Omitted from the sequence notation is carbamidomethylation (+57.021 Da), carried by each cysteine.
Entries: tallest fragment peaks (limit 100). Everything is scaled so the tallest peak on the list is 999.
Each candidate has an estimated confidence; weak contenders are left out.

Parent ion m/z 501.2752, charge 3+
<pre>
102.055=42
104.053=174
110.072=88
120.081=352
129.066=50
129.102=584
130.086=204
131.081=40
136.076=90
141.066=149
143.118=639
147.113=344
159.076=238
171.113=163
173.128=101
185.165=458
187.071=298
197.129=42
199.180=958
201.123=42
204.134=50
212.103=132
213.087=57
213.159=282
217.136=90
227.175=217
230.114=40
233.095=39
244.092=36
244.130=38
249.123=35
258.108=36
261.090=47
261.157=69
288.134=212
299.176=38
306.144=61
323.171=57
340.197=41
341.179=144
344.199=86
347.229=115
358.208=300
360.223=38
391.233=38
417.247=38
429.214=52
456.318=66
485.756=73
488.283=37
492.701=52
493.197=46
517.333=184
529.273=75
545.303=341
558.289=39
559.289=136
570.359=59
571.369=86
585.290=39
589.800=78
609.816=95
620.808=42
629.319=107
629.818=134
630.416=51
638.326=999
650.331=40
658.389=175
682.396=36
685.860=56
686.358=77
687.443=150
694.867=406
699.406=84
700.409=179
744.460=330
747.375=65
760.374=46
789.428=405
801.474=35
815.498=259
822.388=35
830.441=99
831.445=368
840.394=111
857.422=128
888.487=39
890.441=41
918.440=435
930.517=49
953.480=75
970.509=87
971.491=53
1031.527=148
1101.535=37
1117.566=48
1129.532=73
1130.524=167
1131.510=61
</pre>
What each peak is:
| m/z | ion |
|---|---|
| 147.113 | y1 |
| 261.157 | y2 |
| 131.081 | y2^2+ |
| 358.208 | y3 |
| 529.273 | y5 |
| 857.422 | y8 |
| 429.214 | y8^2+ |
| 970.509 | y9 |
| 485.756 | y9^2+ |
| 1117.566 | y10 |
| 559.289 | y10^2+ |
| 609.816 | y11^2+ |
| 638.326 | y12^2+ |
| 694.867 | y13^2+ |
| 227.175 | b2 |
| 129.102 | y1-H2O |
| 130.086 | y1-NH3 |
| 244.130 | y2-NH3 |
| 340.197 | y3-H2O |
| 341.179 | y3-NH3 |
| 840.394 | y8-NH3 |
| 953.480 | y9-NH3 |
| 629.319 | y12-H2O^2+ |
| 629.818 | y12-NH3^2+ |
| 685.860 | y13-H2O^2+ |
| 686.358 | y13-NH3^2+ |
| 199.180 | a2 |
| 288.134 | internal GTF-H2O |
| 306.144 | internal GTF |
| 120.081 | Imm-F |
Best match: ILGTFLGRDGNPNK
Conf.: secure
Modified residues: none
Precursor error: -0.7 ppm
Bond coverage: 10 of 13
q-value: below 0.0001
Protein match: Ankyrin repeat and IBR domain-containing protein 1 (ANKIB1, Q9P2G1)
Observed mass: 1500.804 Da
Order not fixed by the main ion series: G7-D9, G10-N11
Probably co-isolated: GIMENPIVK (2+), giving b2 171.113, y4 456.318, y5 570.359, y6 699.406, y7 830.441

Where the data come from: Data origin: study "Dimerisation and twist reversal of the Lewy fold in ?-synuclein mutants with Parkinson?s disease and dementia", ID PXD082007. Sample origin: Homo sapiens. Sample details: material: brain; extract: sarkosyl-insoluble fraction; clinical group: Parkinson's disease; method: label-free LC-MS/MS, Q Exactive Plus. Peptides were generated by digestion with trypsin. Fragmentation technique: HCD.